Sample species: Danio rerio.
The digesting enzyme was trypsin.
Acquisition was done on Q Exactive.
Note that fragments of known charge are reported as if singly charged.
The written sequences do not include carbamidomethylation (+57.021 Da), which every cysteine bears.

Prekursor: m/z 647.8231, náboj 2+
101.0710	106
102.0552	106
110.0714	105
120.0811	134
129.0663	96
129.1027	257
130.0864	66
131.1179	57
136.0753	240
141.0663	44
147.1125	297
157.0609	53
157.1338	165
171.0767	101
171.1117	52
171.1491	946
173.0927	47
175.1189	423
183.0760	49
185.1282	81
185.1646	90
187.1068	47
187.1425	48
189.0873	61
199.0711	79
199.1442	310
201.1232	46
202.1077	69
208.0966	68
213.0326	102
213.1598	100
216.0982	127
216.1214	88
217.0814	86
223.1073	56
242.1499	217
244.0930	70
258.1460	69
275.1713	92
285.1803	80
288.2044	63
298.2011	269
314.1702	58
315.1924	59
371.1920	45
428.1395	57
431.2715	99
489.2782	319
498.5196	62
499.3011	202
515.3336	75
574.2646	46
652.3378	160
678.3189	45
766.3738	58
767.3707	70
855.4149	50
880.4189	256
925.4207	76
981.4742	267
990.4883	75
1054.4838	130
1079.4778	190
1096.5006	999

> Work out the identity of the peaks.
{"y_1 +R": 175.1189, "y_2 +L": 288.2044, "y_4 +SN": 489.2782, "y_5 +Y": 652.3378, "y_7 +NN": 880.4189, "y_8 +T": 981.4742, "y_9 +D": 1096.5006, "b_2 +VV": 199.1442, "b_3 +D": 314.1702, "y_9-NH3": 1079.4778, "a_2": 171.1491, "int(DT-CO)": 189.0873, "int(DT-H2O)": 199.0711, "int(TN)": 216.0982, "int(DT)": 217.0814, "imm Y": 136.0753}

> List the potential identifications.
VVDTNNYSNLR, 99%

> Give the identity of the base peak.
The identity of the m/z 1096.5006 peak is y_9: the last 9 residues (DTNNYSNLR), charge 1+.

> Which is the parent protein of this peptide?
Fibromodulin (fmodb, A0AC58GBG6), residues 322 to 332.